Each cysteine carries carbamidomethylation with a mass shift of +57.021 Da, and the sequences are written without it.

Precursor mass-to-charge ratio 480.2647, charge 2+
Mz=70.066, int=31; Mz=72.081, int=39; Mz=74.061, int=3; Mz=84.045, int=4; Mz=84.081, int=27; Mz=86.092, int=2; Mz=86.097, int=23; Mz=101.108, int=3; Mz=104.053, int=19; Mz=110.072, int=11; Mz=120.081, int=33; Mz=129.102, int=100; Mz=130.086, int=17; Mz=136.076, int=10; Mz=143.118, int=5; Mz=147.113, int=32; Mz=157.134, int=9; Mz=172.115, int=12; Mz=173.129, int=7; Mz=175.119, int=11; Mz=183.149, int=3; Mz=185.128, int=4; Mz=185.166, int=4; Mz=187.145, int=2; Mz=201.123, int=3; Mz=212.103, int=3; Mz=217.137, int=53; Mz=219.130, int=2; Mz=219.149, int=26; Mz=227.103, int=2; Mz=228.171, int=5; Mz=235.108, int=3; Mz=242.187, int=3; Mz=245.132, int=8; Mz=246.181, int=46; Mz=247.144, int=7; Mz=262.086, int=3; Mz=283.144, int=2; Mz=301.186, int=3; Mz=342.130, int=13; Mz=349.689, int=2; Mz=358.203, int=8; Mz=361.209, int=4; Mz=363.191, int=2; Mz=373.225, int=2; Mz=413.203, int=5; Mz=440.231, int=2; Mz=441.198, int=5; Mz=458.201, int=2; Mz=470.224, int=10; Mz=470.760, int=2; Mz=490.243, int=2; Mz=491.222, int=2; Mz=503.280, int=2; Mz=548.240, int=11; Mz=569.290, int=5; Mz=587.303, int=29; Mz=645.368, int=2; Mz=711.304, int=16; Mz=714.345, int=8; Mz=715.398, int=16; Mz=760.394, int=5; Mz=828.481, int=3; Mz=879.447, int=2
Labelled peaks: {"129.102": "y1-H2O", "217.137": "a2", "246.181": "y2", "72.081": "immonium V", "147.113": "y1", "70.066": "immonium P", "587.303": "y5", "84.081": "immonium K-NH3", "86.097": "immonium L/I", "104.053": "immonium M", "130.086": "y1-NH3", "715.398": "y6", "342.130": "int. PED", "470.224": "int. KPED", "358.203": "y6++", "245.132": "b2", "714.345": "b6", "228.171": "y2-H2O", "441.198": "int. PEDV", "569.290": "y5-H2O", "361.209": "y3", "84.045": "immonium E-H2O", "828.481": "y7", "242.187": "int. IK", "101.108": "immonium K", "227.103": "int. PE", "349.689": "y6-NH3++", "373.225": "b3"}
Suggested sequence: MIKPEDVK [confident, 99%]
Modified residues: none
Elemental formula: C42H74N10O13S
Monoisotopic mass: 958.5158 Da
Bond coverage: 6 of 7
Organism: Mus musculus
Neutral mass: 958.515 Da
Stretches of unproven order: P4-E5

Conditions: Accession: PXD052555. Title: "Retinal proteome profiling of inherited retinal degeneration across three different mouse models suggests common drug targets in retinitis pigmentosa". In terms of species, the sample is from Mus musculus. Conditions of this sample: material: retina; genotype: wild type; health: healthy; time: postnatal day 38; setting: dark rearing to postnatal day 28, then cyclic light rearing for 9 days; sex: female. enzyme=trypsin. Acquired on Q Exactive with HCD.